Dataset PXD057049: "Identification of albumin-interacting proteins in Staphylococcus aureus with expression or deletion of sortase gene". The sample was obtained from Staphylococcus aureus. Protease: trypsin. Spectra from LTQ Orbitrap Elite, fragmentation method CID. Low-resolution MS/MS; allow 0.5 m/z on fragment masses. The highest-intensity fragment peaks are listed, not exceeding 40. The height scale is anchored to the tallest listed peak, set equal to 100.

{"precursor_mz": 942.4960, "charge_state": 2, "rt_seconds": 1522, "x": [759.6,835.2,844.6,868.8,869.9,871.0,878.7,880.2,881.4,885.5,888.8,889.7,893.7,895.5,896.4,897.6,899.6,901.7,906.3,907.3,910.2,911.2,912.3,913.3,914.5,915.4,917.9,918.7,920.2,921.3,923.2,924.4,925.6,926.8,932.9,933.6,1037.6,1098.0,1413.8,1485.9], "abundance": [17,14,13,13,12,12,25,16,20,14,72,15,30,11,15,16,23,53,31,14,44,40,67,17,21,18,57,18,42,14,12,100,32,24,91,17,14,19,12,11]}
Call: NNGLFTTVYDKTGKPTK, 0.90
Monoisotopic mass: 1882.9789 Da | Mass error: -0.8 ppm | Explained intensity: 7% | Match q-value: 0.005 | Residues the ladder does not order: N2-L4, F5-V8, Y9-D10, K11-K17
Fragment annotation:
  759.6 y7
  885.5 y16 2+
  933.6 prec-H2O 2+
  1037.6 y9
  1485.9 y13